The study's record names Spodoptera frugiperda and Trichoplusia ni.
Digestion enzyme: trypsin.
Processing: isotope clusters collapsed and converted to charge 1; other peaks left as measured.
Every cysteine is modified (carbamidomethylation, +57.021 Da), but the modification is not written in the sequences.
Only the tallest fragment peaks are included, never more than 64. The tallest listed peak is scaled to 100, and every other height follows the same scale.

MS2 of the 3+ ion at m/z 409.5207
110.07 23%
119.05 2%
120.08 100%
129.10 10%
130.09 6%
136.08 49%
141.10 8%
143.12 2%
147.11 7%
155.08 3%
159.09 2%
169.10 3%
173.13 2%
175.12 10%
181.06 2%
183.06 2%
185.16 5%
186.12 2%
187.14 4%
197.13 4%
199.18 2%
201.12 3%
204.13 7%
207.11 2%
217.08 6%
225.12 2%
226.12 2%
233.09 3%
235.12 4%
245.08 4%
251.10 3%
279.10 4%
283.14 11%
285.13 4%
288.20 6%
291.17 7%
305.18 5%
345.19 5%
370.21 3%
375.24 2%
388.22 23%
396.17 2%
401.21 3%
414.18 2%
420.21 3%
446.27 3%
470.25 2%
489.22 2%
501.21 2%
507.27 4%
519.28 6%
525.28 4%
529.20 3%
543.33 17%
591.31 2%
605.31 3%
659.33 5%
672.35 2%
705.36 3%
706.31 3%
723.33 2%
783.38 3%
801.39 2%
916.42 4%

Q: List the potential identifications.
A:
#1 FYDEFHPSGK (99%)

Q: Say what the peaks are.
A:
ion	m/z
y1	147.11
y2	204.13
y3	291.17
y4	388.22
y5	525.28
y6	672.35
y7	801.39
y8	916.42
y1-H2O	129.10
y1-NH3	130.09
y2-H2O	186.12
y4-H2O	370.21
y5-H2O	507.27
y7-H2O	783.38
a2	283.14
int DE-CO	217.08
int HP	235.12
int DE	245.08
int YD-CO	251.10
int YD	279.10
int FH	285.13
int EFH-H2O	396.17
int EFH	414.18
int DEFH	529.20
Imm-H	110.07
Imm-F	120.08
Imm-Y	136.08

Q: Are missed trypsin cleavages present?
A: Zero.

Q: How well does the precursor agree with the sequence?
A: Calculated m/z 409.5207 implies an error of -0.1 ppm.

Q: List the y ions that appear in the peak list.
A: y1, y2, y3, y4, y5, y6, y7 and y8.

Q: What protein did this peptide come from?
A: Prostaglandin reductase 1 (LOC118264098, A0A9R0CX55, Spodoptera frugiperda), residues 100 to 109.